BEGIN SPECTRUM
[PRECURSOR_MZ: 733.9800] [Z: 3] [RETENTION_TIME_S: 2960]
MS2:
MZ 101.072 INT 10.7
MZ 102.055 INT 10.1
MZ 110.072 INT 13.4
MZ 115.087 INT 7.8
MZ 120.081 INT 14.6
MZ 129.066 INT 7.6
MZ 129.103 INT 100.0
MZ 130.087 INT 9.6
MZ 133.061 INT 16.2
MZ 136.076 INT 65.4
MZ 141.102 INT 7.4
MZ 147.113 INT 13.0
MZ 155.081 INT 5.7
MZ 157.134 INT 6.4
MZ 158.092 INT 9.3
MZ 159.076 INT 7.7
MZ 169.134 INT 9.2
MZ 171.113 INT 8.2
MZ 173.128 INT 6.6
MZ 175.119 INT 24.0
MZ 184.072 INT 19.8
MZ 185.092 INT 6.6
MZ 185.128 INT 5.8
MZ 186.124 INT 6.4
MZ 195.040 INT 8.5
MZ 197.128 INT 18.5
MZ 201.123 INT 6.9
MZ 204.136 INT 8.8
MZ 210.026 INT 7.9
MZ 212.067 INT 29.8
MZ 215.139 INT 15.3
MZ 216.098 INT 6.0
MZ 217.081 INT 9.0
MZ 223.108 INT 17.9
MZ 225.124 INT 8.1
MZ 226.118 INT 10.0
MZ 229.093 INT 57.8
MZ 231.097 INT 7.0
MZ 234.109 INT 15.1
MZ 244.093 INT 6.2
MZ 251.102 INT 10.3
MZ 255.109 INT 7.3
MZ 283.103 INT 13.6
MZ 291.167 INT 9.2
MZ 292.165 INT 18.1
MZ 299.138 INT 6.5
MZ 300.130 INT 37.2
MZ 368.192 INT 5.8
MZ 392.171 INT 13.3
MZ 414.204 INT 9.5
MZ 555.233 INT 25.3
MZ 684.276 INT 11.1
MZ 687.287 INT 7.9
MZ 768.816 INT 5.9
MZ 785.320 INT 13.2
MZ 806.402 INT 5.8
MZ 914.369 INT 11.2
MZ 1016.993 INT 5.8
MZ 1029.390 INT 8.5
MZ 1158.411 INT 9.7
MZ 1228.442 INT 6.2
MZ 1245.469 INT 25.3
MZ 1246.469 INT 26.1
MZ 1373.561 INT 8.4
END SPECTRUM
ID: NNALSYYKSEDETEYGC[Carbamidomethyl]R picked at isotope +1 (90%)
Molecular formula: C92H135N25O36S; Calculated monoisotopic mass: 2197.9222 Da; Cleavages seen: 12 of 17; Protein match: Ceramide transfer protein (CERT1, Q9Y5P4); Location: 49-66; Stretches of unproven order: L4-Y6, S9-E10, G16-C17
Assigned peaks: [(175.119, "y1"), (392.171, "y3"), (555.233, "y4"), (684.276, "y5"), (785.320, "y6"), (914.369, "y7"), (1029.390, "y8"), (1245.469, "y10"), (1373.561, "y11"), (687.287, "y11 2+"), (768.816, "y12 2+"), (229.093, "b2"), (300.130, "b3"), (158.092, "y1-NH3"), (1228.442, "y10-NH3"), (212.067, "b2-NH3"), (283.103, "b3-NH3"), (157.134, "int(AL-CO)"), (173.128, "int(LS-CO)"), (185.128, "int(AL)"), (201.123, "int(LS)"), (217.081, "int(SE)"), (223.108, "int(SY-CO)"), (231.097, "int(ET)"), (251.102, "int(SY)"), (292.165, "int(YK)"), (102.055, "immonium E"), (136.076, "immonium Y"), (1246.469, "y10 M+1")]

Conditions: The sample comes from Homo sapiens. Conditions of this sample: material: peripheral blood mononuclear cells; treatment: inflammatory stimulation; extract: cytoplasmic protein fraction; method: Q Exactive, shotgun LC-MS/MS. Proteins were digested with trypsin. The technique used to fragment the peptides was HCD.